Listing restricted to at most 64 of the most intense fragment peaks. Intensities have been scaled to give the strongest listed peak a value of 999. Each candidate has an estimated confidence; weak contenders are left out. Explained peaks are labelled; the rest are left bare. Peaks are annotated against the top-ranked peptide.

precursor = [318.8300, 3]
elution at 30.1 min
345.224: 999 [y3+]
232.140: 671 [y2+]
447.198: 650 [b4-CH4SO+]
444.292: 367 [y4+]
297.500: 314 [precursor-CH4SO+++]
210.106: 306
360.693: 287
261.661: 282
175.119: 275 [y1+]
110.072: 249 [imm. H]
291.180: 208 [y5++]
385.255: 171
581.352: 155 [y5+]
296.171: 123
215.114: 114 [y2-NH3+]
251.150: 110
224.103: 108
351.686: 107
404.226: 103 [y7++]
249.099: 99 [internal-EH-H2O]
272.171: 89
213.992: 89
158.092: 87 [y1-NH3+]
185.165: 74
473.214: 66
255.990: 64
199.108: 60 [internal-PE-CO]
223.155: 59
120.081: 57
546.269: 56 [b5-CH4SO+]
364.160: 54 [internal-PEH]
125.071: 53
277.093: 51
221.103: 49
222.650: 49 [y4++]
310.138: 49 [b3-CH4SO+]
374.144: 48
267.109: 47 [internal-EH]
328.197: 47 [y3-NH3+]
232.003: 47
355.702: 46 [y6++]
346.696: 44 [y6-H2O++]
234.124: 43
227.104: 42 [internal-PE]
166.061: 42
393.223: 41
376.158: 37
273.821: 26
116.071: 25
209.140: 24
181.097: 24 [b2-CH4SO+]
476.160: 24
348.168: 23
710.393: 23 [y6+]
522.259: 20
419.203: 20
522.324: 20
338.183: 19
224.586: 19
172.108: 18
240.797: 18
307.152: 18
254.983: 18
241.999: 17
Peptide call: M[Oxidation]PEHVLGR 90%
PTMs: oxidation on M1
Elemental formula: C40H67N13O12S
Calculated mass: 953.4753 Da
Precursor mass error: -7.4 ppm
Explained intensity: 64%
Cleavages seen: 7 of 7
Protein: Dual specificity mitogen-activated protein kinase kinase 5 (MAP2K5, Q13163)
Protein positions: 255-262
Taxon: Homo sapiens
Measured neutral mass: 953.468 Da
Order taken from the database: none

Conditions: The biological source of the sample is Homo sapiens. The peptides result from digestion with trypsin. Ions fragmented via HCD.